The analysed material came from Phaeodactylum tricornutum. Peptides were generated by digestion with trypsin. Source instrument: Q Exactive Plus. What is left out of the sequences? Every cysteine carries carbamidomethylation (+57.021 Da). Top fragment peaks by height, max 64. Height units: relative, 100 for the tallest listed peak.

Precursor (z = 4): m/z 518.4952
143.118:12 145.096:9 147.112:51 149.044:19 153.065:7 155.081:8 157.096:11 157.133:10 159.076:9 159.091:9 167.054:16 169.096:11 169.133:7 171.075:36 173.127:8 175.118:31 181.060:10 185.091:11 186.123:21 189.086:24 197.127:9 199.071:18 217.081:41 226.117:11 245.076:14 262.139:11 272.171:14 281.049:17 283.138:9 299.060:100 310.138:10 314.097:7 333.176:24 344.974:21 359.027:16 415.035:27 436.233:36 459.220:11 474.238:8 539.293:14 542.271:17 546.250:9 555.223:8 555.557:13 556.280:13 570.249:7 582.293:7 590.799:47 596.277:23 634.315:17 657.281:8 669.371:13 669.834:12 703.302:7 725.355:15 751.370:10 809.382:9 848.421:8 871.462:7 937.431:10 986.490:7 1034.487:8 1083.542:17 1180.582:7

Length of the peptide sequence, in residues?
The peptide has 20 residues.

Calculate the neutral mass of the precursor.
That works out to 2069.952 Da: (m/z − 1.00728) × 4.

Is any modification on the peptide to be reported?
No, there is none to report.

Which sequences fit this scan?
TDESDGKASPPDGRLPDADK (confident, 99%)

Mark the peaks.
y1 147.11, y2 262.14, y3 333.18, y8 871.46, y8 2+ 436.23, y9 986.49, y10 1083.54, y10 2+ 542.27, y11 1180.58, y11 2+ 590.80, y12 2+ 634.32, y13 2+ 669.83, b2 217.08, y11-NH3 2+ 582.29, b2-H2O 199.07, a2 189.09, internal PPD 310.14, internal PDGRL 539.29

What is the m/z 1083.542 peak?
The peak at m/z 1083.542 is assigned to y10, which represents the last 10 residues (PDGRLPDADK), charge 1+.

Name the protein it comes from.
Cytochrome c peroxidase, mitochondrial (PTTT1_LOCUS30244, A0A8J9S9V9), residues 99 to 118.

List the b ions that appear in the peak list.
b2.

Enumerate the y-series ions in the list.
y1, y2, y3, y8, y9, y10, y11, y12 and y13.